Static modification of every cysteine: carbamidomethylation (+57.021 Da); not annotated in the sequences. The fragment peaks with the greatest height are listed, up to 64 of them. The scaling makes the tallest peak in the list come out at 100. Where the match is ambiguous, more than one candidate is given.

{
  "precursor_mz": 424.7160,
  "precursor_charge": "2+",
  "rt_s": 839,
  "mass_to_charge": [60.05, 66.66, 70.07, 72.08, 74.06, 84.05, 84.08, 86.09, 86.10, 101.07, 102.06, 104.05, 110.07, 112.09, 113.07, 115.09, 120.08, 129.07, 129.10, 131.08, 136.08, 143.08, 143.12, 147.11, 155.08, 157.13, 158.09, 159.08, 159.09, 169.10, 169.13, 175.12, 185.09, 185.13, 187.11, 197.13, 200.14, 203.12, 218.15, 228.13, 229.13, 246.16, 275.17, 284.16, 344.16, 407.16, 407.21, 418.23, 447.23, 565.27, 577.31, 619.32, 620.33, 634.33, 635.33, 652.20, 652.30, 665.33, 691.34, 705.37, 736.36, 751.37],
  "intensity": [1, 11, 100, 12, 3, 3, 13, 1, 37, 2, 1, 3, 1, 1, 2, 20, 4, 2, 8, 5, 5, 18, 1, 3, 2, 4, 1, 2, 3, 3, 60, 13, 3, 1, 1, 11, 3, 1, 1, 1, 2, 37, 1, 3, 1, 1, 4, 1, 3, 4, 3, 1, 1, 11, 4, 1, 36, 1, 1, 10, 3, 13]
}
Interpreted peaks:
mz,ion
70.07,imm. P
169.13,a2
246.16,y2
652.30,y6
751.37,y7
175.12,y1
72.08,imm. V
197.13,b2
120.08,imm. F
565.27,y5
169.10,int. VS-H2O
284.16,b3
229.13,y2-NH3
112.09,imm. R-NH3
187.11,int. VS
158.09,y1-NH3
60.05,imm. S
407.16,int. SGFD
344.16,y3-NH3
Plausible peptides: {"PVSGFDAR": 0.98}
Mods: none | Calculated monoisotopic mass: 847.4188 Da | Precursor mass error: -1.6 ppm | Matched intensity: 60% | Bond coverage: 5 of 7 | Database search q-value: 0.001 | Order not shown by the fragments: G4-D6

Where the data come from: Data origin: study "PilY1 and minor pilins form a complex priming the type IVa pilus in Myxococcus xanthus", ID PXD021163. Biological source: Myxococcus xanthus DK 1622. Recorded for this sample: strain: DK1622 derivative. The proteins underwent trypsin digestion. The spectra were recorded on Q Exactive.